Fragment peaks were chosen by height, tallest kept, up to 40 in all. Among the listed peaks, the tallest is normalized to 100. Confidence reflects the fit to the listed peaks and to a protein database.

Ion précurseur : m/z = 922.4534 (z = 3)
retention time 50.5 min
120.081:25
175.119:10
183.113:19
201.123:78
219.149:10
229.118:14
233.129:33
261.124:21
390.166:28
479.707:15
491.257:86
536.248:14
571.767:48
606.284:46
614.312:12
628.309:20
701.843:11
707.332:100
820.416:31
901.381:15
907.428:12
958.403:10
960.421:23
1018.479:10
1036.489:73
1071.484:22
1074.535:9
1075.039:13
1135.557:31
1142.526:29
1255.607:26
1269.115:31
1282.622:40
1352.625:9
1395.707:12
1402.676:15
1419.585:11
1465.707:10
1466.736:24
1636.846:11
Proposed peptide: EVPYEGYGPHGIAIFVDTLTDNTTR
Match probability: 99%
Molecular formula: C124H185N31O41
Monoisotopic mass: 2764.3344 Da
Intensity explained: 70%
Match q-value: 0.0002
Measured neutral mass: 2764.338 Da
Residues whose order the peaks leave open: E1-V2, P3-E5, G6-H10, G11-I12, D17-T18, N22-T24
Peak labels: 120.081 imm F, 175.119 y1+, 201.123 a2+, 229.118 b2+, 233.129 int(PY-CO), 261.124 int(PY), 390.166 int(PYE), 491.257 y4+, 606.284 y5+, 707.332 y6+, 820.416 y7+, 1018.479 y9-H2O+, 1036.489 y9+, 1074.535 y20++, 1075.039 y20++ isotope, 1135.557 y10+, 1269.115 y23++, 1282.622 y11+, 1352.625 b13-H2O+, 1395.707 y12+, 1465.707 b14-H2O+, 1466.736 y13+, 1636.846 y15+

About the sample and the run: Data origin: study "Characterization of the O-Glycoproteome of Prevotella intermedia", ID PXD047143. Derived from Prevotella intermedia ATCC 25611 = DSM 20706. The sample: strain: ATCC 25611. enzyme=trypsin. Instrument: Orbitrap Fusion Lumos; fragmentation: HCD.